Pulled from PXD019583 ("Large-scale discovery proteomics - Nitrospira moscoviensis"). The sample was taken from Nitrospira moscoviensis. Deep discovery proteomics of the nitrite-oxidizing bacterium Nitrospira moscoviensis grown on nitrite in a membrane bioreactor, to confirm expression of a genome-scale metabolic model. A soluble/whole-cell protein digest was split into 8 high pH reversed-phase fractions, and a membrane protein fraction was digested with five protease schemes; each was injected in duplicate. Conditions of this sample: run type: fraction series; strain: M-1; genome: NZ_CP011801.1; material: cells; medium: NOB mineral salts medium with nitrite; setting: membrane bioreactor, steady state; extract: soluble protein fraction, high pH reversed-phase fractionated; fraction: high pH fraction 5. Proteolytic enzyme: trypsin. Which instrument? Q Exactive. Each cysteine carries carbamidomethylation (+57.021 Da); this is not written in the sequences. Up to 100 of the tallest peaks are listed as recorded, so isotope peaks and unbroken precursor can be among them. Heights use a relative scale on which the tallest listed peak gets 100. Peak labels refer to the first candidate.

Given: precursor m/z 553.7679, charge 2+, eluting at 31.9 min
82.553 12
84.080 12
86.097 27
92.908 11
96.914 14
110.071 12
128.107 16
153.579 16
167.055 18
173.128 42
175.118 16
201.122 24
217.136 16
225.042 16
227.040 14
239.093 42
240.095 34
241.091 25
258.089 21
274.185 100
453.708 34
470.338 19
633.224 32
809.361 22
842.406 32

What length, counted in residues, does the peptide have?
Number of residues: 9.

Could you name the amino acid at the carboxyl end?
It is arginine (R).

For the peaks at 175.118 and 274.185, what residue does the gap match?
Measured gap 99.067 versus residue mass 99.068: a match to valine (V).

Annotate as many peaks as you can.
y1 +R (175.118), y2 +V (274.185), y6 (809.361), y7 2+ +P (453.708), b2 +VT (201.122), a2 (173.128), PC internal (258.089), L/I immonium (86.097)

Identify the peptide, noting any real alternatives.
{"VTPCM[Oxidation]LDVR": 0.99}

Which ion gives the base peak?
m/z: 274.185 | Ion: y2 | Description: the last 2 residues (VR), charge 1+